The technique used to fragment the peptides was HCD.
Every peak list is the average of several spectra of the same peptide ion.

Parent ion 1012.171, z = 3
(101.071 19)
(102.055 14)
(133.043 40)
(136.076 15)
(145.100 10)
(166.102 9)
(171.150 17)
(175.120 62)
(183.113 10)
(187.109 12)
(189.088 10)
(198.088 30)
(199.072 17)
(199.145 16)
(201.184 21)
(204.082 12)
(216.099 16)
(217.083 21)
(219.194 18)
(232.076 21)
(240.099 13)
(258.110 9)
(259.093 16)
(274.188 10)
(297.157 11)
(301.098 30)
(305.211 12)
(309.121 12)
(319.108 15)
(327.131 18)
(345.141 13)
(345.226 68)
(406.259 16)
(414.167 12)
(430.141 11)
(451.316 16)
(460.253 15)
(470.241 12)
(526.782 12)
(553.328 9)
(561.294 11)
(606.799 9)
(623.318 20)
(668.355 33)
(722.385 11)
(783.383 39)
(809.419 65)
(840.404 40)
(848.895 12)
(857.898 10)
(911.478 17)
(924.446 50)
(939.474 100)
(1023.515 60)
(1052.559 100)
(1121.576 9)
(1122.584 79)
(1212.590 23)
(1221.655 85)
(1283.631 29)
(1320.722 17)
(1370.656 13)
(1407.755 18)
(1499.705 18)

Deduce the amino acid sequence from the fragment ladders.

The 3+ precursor at m/z 1012.171 corresponds to a neutral mass of 3033.491 Da.

Stepping through the y ions from the C-terminus, beginning from water plus a proton (19.018):
y1 175.120: +156.102 = R
y2 274.188: +99.068 = V
y3 345.226: +71.038 = A
y4 460.253: +115.027 = D
y5 623.318: +163.065 = Y
y6 722.385: +99.067 = V
y7 809.419: +87.034 = S
y8 924.446: +115.027 = D
y9 1023.515: +99.069 = V
y10 1122.584: +99.069 = V
y11 1221.655: +99.071 = V
y12 1320.722: +99.067 = V
y13 1407.755: +87.033 = S
Delta mass, final y ion to intact peptide (MH+): 1626.74 = a gap that this step does not resolve

With a proton (1.007) as the starting point, the b ladder from the N-terminus reads:
b1 406.259: +405.252 = T with the terminal +304.21
b2 553.328: +147.069 = F
b3 668.355: +115.027 = D
b4 783.383: +115.028 = tentatively D
b5 840.404: +57.021 = G
b6 939.474: +99.070 = V
b7 1052.559: +113.085 = L/I
b(n) 1212.590: +160.031 = tentatively C + G, order unknown
b(n) 1283.631: +71.041 = A
b(n) 1370.656: +87.025 = S
b(n) 1499.705: +129.049 = E

From b 1499.705, y 1407.755 and the neutral mass: 128.05 = Q

From these steps alone: (+304.21)-TFD<gap 115.028>GVL<gap 160.031>ASEQSVVVVDSVYDAVR. Each L may be isoleucine.

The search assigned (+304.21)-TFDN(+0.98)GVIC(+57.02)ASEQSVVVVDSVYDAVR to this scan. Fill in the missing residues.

N(+0.98) weighs 115.027, for the gap of 115.028.
C(+57.02) weighs 160.031, for the gap of 160.031.
Calculated mass 3033.491 Da; observed 3033.491 Da.

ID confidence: almost certain, 99%
Annotation:
  175.12 y1
  274.19 y2
  345.23 y3
  460.25 y4
  623.32 y5
  722.39 y6
  809.42 y7
  924.45 y8
  1023.52 y9
  1122.58 y10
  1221.66 y11
  1320.72 y12
  1407.76 y13
  406.26 b1
  553.33 b2
  668.36 b3
  783.38 b4
  840.40 b5
  939.47 b6
  1052.56 b7
  1212.59 b8
  1283.63 b9
  1370.66 b10
  1499.71 b11
  911.48 a6
  171.15 int(VV-CO)
  187.11 int(SV)
  189.09 int(SE-CO)
  198.09 int(QS-H2O)
  199.07 int(SE-H2O)
  199.15 int(VV)
  204.08 int(C(+57.02)A-CO)
  216.10 int(QS)
  217.08 int(SE)
  232.08 int(C(+57.02)A)
  240.10 int(EQ-H2O)
  258.11 int(EQ)
  301.10 int(C(+57.02)AS-H2O)
  319.11 int(C(+57.02)AS)
  327.13 int(SEQ-H2O)
  345.14 int(SEQ)
  101.07 immonium Q
  102.06 immonium E
  133.04 immonium C(cam)
  136.08 immonium Y
  305.21 whole tag